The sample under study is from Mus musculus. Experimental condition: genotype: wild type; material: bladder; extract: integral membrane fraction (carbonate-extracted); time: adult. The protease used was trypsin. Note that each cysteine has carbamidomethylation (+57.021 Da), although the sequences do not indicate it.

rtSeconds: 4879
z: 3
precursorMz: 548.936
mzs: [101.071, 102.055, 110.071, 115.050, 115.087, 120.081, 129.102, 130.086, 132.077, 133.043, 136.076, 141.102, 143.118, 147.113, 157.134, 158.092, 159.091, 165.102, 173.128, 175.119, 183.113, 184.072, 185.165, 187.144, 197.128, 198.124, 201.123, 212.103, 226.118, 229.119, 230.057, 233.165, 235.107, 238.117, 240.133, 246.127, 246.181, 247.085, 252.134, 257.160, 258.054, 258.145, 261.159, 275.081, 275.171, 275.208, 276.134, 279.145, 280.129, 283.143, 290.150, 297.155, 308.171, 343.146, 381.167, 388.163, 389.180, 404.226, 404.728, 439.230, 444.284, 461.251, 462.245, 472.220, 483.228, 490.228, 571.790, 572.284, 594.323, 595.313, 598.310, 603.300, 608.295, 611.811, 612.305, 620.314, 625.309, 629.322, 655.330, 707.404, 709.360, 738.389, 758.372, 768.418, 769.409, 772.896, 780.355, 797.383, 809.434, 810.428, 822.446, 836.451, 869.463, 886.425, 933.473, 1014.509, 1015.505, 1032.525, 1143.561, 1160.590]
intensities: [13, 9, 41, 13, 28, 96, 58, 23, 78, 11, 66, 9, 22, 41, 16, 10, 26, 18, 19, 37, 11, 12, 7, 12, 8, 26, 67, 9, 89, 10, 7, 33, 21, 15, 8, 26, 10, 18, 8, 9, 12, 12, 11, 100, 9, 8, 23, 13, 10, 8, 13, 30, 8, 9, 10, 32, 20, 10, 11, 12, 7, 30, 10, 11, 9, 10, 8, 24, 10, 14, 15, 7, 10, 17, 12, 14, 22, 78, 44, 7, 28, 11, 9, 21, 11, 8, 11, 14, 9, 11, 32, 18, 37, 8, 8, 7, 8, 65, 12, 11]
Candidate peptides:
- NCIPQYTIGHWQK, 0.99
Mods: only the fixed ones
Formula: C74H109N21O20S
Calculated mass: 1643.7878 Da
Explained intensity: 43%
Backbone bonds with an ion: 11 of 12
Protein: Protoporphyrinogen oxidase (Ppox, P51175)
Location: 417-429
Observed mass: 1643.786 Da
Stretches of unproven order: N1-C2
Assignments:
  275.081 b2
  629.322 y10^2
  136.076 immonium Y
  1032.525 y8
  129.102 y1-H2O
  655.330 y5
  147.113 y1
  110.071 immonium H
  869.463 y7
  388.163 b3
  461.251 y3
  159.091 immonium W
  572.284 y9-NH3^2
  130.086 y1-NH3
  768.418 y6
  389.180 int. PQY
  247.085 a2
  598.310 y4
  620.314 y10-H2O^2
  101.071 immonium Q
  258.054 b2-NH3
  258.145 y2-NH3
  1143.561 y9-NH3
  133.043 immonium C(cam)
  1160.590 y9
  490.228 int. PQYT
  381.167 int. GHW
  257.160 y2-H2O
  275.171 y2
  571.790 y9-H2O^2
  308.171 int. IGH
  1015.505 y8-NH3
  1014.509 y8-H2O